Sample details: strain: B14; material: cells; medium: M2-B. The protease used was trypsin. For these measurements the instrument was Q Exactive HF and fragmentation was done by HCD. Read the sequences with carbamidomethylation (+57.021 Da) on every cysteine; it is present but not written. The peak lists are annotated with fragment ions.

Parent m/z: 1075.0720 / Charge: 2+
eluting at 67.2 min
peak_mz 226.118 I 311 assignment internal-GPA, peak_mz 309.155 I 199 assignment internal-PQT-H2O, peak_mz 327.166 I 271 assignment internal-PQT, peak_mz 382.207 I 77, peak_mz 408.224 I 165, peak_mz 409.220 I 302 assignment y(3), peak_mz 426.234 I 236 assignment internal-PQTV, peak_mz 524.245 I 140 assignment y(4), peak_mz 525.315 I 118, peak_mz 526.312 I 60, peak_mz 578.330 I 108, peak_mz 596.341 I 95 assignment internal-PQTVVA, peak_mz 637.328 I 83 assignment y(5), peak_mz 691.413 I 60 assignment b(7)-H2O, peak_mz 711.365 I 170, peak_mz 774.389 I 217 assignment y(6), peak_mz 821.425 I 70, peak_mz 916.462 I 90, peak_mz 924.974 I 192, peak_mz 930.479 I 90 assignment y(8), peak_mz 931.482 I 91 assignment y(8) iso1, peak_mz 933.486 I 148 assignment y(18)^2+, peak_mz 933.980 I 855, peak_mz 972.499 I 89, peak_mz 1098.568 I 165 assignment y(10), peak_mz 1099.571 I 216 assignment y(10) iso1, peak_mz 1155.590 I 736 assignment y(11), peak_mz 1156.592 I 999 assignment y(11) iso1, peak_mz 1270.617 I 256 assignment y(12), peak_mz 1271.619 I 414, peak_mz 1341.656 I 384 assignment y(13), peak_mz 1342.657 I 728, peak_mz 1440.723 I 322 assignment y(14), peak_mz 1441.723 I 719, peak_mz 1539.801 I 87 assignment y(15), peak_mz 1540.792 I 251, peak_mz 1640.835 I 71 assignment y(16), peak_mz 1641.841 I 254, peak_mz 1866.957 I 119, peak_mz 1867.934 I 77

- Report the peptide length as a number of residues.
  Number of residues: 21.

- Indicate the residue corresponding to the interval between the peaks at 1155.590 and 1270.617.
  That is a gap of 115.027, so it matches aspartate (D) (residue mass 115.027).

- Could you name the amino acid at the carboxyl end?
  Arginine (R).

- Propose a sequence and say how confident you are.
  1. LGIPQTVVADGPAGVHIDAYR (high)